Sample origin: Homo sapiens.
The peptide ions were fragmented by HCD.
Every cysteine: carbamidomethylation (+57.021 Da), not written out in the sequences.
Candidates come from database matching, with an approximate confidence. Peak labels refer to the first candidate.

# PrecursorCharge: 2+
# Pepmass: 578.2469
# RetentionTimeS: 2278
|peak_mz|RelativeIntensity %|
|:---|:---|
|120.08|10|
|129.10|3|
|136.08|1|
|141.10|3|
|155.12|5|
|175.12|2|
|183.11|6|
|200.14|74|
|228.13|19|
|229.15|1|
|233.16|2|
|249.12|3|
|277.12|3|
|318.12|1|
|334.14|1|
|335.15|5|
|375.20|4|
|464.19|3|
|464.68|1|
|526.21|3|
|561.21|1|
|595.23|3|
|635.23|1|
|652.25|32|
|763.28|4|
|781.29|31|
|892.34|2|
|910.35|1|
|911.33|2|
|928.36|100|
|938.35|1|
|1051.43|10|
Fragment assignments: imm(F) at 120.08; y1 at 175.12; a2 at 200.14; b2 at 228.13; int FE-CO at 249.12; int FE at 277.12; y2-NH3 at 318.12; int FEG at 334.14; y2 at 335.15; b3 at 375.20; y3 at 464.19; y7++ at 464.68; y4 at 595.23; y5-NH3 at 635.23; y5 at 652.25; y6-H2O at 763.28; y6 at 781.29; y7-H2O at 910.35; y7-NH3 at 911.33; y7 at 928.36
Peptide matches:
1) NIFEGMECR, probability 99%
Modifications: only the fixed ones | Calculated monoisotopic mass: 1154.4849 Da | Protein: Dihydropyrimidinase-related protein 2 (DPYSL2, Q16555) | Measured neutral mass: 1154.479 Da | Residues whose order the peaks leave open: N1-I2